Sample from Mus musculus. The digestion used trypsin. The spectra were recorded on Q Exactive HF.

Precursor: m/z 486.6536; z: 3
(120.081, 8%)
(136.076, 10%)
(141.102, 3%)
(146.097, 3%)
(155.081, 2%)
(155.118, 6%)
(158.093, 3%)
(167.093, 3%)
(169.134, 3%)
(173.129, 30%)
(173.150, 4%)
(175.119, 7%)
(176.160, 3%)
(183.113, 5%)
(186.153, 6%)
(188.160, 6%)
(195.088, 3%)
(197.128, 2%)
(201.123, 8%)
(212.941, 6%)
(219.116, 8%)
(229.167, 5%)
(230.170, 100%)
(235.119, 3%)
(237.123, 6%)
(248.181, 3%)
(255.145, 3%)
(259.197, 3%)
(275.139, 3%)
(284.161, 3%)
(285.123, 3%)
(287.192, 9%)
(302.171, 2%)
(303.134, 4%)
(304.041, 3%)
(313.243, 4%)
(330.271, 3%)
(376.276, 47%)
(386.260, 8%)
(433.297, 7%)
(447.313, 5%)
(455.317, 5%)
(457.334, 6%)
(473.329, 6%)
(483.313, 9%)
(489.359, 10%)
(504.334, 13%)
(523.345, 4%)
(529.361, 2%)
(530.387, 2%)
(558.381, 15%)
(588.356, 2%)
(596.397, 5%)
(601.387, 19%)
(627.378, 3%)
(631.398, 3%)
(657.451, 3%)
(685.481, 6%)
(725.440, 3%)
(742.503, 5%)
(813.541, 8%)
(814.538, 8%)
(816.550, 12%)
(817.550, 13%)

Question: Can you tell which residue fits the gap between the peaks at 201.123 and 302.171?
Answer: The gap is 101.048, which matches threonine (T), residue mass 101.048.

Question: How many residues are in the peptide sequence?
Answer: It has 9 residues.

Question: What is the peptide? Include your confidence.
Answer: TVTVK[TMT6plex]VPQK[TMT6plex]
Confidence in the match: secure

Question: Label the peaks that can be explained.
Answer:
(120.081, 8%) unknown
(136.076, 10%) unknown
(141.102, 3%) unknown
(146.097, 3%) unknown
(155.081, 2%) unknown
(155.118, 6%) unknown
(158.093, 3%) unknown
(167.093, 3%) unknown
(169.134, 3%) unknown
(173.129, 30%) a2
(173.150, 4%) unknown
(175.119, 7%) unknown
(176.160, 3%) unknown
(183.113, 5%) b2-H2O
(186.153, 6%) unknown
(188.160, 6%) unknown
(195.088, 3%) unknown
(197.128, 2%) unknown
(201.123, 8%) b2
(212.941, 6%) unknown
(219.116, 8%) unknown
(229.167, 5%) unknown
(230.170, 100%) tag ion
(235.119, 3%) unknown
(237.123, 6%) unknown
(248.181, 3%) unknown
(255.145, 3%) unknown
(259.197, 3%) unknown
(275.139, 3%) unknown
(284.161, 3%) b3-H2O
(285.123, 3%) unknown
(287.192, 9%) unknown
(302.171, 2%) b3
(303.134, 4%) unknown
(304.041, 3%) unknown
(313.243, 4%) unknown
(330.271, 3%) unknown
(376.276, 47%) y1
(386.260, 8%) unknown
(433.297, 7%) unknown
(447.313, 5%) unknown
(455.317, 5%) unknown
(457.334, 6%) unknown
(473.329, 6%) unknown
(483.313, 9%) unknown
(489.359, 10%) unknown
(504.334, 13%) y2
(523.345, 4%) unknown
(529.361, 2%) y5++
(530.387, 2%) unknown
(558.381, 15%) int TVK[TMT6plex]
(588.356, 2%) unknown
(596.397, 5%) unknown
(601.387, 19%) y3
(627.378, 3%) unknown
(631.398, 3%) unknown
(657.451, 3%) int VTVK[TMT6plex]
(685.481, 6%) unknown
(725.440, 3%) unknown
(742.503, 5%) unknown
(813.541, 8%) unknown
(814.538, 8%) unknown
(816.550, 12%) unknown
(817.550, 13%) unknown

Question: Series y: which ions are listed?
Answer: y1, y2, y3 and y5.

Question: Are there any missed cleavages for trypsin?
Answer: After K5; 1 in total.

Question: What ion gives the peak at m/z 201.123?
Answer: The ion b2 accounts for m/z 201.123: the first 2 residues (TV), charge 1+.